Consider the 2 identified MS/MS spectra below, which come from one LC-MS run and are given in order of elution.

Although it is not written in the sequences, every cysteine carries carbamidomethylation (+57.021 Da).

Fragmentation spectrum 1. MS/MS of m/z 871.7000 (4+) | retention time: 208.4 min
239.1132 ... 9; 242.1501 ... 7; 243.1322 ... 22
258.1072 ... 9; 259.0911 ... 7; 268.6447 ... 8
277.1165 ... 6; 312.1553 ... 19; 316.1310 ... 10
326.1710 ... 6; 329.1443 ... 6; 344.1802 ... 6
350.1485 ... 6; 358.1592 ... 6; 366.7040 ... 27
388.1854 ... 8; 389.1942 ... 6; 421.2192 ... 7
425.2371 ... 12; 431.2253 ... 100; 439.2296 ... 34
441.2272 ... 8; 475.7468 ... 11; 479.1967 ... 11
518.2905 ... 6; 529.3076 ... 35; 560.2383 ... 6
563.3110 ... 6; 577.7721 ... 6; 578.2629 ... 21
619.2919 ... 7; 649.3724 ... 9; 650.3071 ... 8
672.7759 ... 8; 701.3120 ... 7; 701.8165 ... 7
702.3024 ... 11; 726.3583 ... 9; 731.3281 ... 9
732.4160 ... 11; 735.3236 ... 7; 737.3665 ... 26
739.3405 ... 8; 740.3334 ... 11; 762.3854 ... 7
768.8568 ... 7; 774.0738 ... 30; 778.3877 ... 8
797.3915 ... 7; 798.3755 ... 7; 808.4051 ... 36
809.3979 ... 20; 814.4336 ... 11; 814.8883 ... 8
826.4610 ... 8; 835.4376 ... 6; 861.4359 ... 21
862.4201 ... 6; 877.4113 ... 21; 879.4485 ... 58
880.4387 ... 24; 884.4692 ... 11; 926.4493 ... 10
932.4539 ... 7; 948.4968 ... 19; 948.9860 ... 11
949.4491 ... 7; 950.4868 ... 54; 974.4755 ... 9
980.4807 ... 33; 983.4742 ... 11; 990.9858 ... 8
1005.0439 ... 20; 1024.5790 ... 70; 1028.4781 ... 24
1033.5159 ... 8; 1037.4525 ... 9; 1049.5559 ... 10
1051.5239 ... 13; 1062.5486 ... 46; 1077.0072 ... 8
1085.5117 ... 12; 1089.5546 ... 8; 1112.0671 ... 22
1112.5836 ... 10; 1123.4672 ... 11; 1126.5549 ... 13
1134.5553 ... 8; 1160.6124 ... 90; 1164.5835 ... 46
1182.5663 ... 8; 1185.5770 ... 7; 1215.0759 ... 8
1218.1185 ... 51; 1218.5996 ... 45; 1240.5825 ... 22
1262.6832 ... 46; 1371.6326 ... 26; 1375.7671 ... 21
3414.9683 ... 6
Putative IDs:
1. HTTVPLTEAVDPVDLEDYLITHPLAVDSGPLR | 90%
Monoisotopic mass: 3482.7933 Da
Peak labels: b8-18^2+ = 431.2253, y21^2+ = 1160.6124, y10 = 1024.5790, b8 = 879.4485, b9 = 950.4868, y22^2+ = 1218.1185, b11 = 1164.5835, y19^2+ = 1062.5486, y12 = 1262.6832, y5 = 529.3076, b4 = 439.2296, y21^3+ = 774.0738, b7-18^2+ = 366.7040, y20^2+ = 1112.0671, internal LE = 243.1322, b8-18 = 861.4359, y13 = 1375.7671, y18^2+ = 1005.0439, internal VDP = 312.1553, y17^2+ = 948.4968, internal PVDL = 425.2371, b9^2+ = 475.7468, y8 = 814.4336, b10 = 1049.5559, b2 = 239.1132, b6 = 649.3724, b5^2+ = 268.6447, y15^2+ = 826.4610, b4-18 = 421.2192, internal LTE-18 = 326.1710, internal LTE = 344.1802, internal DLE = 358.1592

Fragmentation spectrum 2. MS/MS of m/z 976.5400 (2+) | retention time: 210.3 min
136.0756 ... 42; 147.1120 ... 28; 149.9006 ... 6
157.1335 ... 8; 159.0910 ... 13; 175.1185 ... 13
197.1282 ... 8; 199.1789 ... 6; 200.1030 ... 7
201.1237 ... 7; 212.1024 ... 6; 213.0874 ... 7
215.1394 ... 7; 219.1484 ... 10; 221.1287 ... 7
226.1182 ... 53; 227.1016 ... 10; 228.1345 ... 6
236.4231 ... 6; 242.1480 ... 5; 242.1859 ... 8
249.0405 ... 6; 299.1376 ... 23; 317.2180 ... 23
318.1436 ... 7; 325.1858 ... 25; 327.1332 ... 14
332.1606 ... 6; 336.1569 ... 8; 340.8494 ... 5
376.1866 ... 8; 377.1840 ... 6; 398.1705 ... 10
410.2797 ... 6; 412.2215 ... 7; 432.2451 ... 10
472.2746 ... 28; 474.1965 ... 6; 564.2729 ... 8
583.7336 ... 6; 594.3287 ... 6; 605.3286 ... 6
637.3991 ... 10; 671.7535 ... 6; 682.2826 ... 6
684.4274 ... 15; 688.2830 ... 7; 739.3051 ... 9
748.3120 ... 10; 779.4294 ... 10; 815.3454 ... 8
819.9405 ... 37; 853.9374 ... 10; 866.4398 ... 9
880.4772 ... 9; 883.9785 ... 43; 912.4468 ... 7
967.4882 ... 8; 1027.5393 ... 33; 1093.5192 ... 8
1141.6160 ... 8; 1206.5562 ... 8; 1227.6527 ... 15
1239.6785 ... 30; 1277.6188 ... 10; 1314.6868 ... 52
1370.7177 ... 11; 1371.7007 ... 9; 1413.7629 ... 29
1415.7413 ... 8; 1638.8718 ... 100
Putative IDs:
1. ALKPQVSSIFTSFLDGLK as its M+1 isotope | 90%
Monoisotopic mass: 1950.0826 Da
Peak labels: y15 = 1638.8718, internal PQ = 226.1182, y12 = 1314.6868, y16^2+ = 883.9785, y15^2+ = 819.9405, y9 = 1027.5393, y13 = 1413.7629, y1 = 147.1120, internal PQV = 325.1858, y3 = 317.2180, y11 = 1227.6527, b6 = 637.3991, y7 = 779.4294, y4 = 432.2451, y8 = 880.4772, internal FLD = 376.1866, y2-18 = 242.1859, internal FTS = 336.1569, a2 = 157.1335, internal SI = 201.1237, internal PQVS = 412.2215, internal FTS-18 = 318.1436, internal QV = 228.1345, b4 = 410.2797, y11-18^2+ = 605.3286

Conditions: This one is from Homo sapiens. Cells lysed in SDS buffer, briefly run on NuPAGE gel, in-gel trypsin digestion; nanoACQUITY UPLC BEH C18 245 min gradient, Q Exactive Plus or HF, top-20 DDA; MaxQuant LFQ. Conditions of this sample: material: cultured cells; medium: RPMI 1640 with 10% fetal calf serum. Fragment ions were generated by HCD.